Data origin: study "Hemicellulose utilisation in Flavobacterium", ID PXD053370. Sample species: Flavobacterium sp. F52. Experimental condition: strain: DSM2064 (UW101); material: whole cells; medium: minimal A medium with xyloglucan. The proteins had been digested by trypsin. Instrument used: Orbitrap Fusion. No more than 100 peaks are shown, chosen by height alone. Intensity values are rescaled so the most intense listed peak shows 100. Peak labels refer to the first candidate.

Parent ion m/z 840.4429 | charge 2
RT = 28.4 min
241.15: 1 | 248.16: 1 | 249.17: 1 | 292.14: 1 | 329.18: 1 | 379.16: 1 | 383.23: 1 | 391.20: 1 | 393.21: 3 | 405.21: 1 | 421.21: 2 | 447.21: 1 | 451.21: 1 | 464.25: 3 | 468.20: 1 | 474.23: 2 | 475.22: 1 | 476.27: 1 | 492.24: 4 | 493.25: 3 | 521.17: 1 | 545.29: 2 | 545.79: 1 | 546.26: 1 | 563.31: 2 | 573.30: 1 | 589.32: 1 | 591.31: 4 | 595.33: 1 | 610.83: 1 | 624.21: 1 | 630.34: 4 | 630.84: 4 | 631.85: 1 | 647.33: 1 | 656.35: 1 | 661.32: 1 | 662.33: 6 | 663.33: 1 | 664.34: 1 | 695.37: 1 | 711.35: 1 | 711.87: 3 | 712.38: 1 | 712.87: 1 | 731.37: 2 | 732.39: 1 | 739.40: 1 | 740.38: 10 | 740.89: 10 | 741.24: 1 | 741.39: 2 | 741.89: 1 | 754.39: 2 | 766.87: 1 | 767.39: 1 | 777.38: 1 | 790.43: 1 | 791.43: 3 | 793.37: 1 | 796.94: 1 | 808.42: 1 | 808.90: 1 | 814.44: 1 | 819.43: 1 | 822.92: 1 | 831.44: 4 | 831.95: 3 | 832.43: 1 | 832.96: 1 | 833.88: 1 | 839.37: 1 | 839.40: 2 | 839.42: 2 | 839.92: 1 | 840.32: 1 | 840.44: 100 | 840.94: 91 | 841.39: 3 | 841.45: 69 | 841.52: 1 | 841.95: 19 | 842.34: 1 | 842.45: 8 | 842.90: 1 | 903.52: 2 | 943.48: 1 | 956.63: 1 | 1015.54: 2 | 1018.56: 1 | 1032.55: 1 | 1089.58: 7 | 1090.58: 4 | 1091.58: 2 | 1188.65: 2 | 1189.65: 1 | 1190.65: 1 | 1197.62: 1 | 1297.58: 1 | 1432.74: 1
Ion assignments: 248.16: y2 | 391.20: int GYAV | 393.21: a4 | 405.21: int LGYA | 421.21: b4 | 464.25: a5 | 474.23: b5-H2O | 476.27: y4 | 492.24: b5 | 545.29: y10 2+ | 545.79: y10 2+ M+1 | 573.30: b6-H2O | 591.31: b6 | 630.34: y12 2+ | 630.84: y12 2+ M+1 | 662.33: y6 | 663.33: y6 M+1 | 711.87: y13 2+ | 731.37: y14-H2O 2+ | 740.38: y14 2+ | 740.89: y14 2+ M+1 | 741.39: y14 2+ M+2 | 741.89: y14 2+ M+3 | 767.39: b15 2+ | 777.38: b8 | 790.43: y7 | 796.94: y15 2+ | 831.44: prec-H2O 2+ | 831.95: prec-H2O 2+ M+1 | 840.44: prec 2+ | 840.94: prec 2+ M+1 | 841.45: prec 2+ M+2 | 841.95: prec 2+ M+3 | 903.52: y8 | 1015.54: y9-NH3 | 1018.56: b10 | 1032.55: y9 | 1089.58: y10 | 1090.58: y10 M+1 | 1091.58: y10 M+2 | 1188.65: y11 | 1189.65: y11 M+1 | 1190.65: y11 M+2 | 1432.74: b14
Shortlist: {"SLGYAVGELKGEDLTK": "very strong"}
PTMs: none; Molecular formula: C74H122N18O26; Theoretical neutral mass: 1678.8778 Da; Error: -3.9 ppm; Intensity explained: 85%; Cleavages seen: 13 of 15; Neutral mass: 1678.871 Da